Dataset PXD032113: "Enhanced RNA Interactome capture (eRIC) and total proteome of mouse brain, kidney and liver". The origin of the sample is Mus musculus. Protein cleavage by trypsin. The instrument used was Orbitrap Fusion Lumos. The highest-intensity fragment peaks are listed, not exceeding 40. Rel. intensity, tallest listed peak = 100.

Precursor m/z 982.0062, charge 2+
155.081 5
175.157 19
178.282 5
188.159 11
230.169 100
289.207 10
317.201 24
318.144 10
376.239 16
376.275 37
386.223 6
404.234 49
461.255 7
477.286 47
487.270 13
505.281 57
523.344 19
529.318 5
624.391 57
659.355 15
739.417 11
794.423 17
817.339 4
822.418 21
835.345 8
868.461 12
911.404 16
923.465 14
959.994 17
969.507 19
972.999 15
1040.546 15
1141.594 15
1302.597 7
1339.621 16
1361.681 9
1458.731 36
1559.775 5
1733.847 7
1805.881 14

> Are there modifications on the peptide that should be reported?
Yes (a TMT 6/10/11-plex tag on the N-terminus and a TMT 6/10/11-plex tag on K14).

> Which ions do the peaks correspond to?
  376.275 y1 +K(tmt)
  523.344 y2 +F
  624.391 y3 +T
  739.417 y4 +D
  868.461 y5 +E
  969.507 y6 +T
  1040.546 y7 +A
  1141.594 y8 +T
  1361.681 y10 +GY
  1458.731 y11 +P
  1559.775 y12 +T
  317.201 b1 +(tmt)-S
  404.234 b2 +S
  505.281 b3 +T
  659.355 b5 +PG
  822.418 b6 +Y
  923.465 b7 +T
  1339.621 b11
  386.223 b2-H2O
  487.270 b3-H2O
  289.207 a1
  376.239 a2
  477.286 a3
  794.423 a6
  972.999 precursor-H2O++
  155.081 internal PG
  318.144 internal PGY
  230.169 whole tag

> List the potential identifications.
- (tmt)-SSTPGYTATEDTFK(tmt) (0.99)

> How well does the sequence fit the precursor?
The theoretical value, m/z 982.0067, yields a relative error of -0.5 ppm.

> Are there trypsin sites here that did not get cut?
Missed sites: 0.

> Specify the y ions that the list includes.
y1, y2, y3, y4, y5, y6, y7, y8, y10, y11 and y12.

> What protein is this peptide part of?
Low-density lipoprotein receptor-related protein 2 (Lrp2, A2ARV4), residues 4635 to 4648.